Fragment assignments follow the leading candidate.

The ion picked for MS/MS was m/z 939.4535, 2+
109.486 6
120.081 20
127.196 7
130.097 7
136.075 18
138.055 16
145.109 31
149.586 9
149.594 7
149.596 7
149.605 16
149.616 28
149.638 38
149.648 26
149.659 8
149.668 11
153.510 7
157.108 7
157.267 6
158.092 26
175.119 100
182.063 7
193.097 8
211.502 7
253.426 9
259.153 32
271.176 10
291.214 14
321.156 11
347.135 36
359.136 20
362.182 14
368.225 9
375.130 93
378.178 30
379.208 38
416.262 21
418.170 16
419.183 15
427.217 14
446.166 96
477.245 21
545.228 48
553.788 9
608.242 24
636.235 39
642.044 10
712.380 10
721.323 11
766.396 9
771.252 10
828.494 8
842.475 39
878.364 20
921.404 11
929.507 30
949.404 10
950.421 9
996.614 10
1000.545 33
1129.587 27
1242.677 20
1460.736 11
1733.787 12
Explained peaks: y1 +R 175.12, y3 +QL 416.26, y7 842.48, y8 +S 929.51, y9 +A 1000.55, y10 +E 1129.59, y11 +L 1242.68, b1 +(+144.10)-N 259.15, b2 +C(+57.02) 419.18, b4 +GC(+57.02) 636.24, b6 +LE 878.36, b7 +A 949.40, y1-H2O 157.11, y1-NH3 158.09, y2-NH3 271.18, a4 608.24, a7 921.40, int PSLE 427.22, whole tag 145.11
Proposed peptides: {"(+144.10)-NC(+57.02)GC(+57.02)LEASPSLEQLR": "99%"}
Chemical formula: C73[13C]3H128N23[15N]O27S2; Theoretical neutral mass: 1876.8893 Da; Bond coverage: 9 of 14; Protein: Arginine--tRNA ligase, cytoplasmic (Rars1, Q9D0I9); Taxon: Mus musculus

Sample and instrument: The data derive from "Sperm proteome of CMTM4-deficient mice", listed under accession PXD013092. Species of origin: Mus musculus. Sample conditions: material: sperm; itraq mix: Cmtm4 knockout and wild type. enzyme=trypsin. Instrument of acquisition: Q Exactive.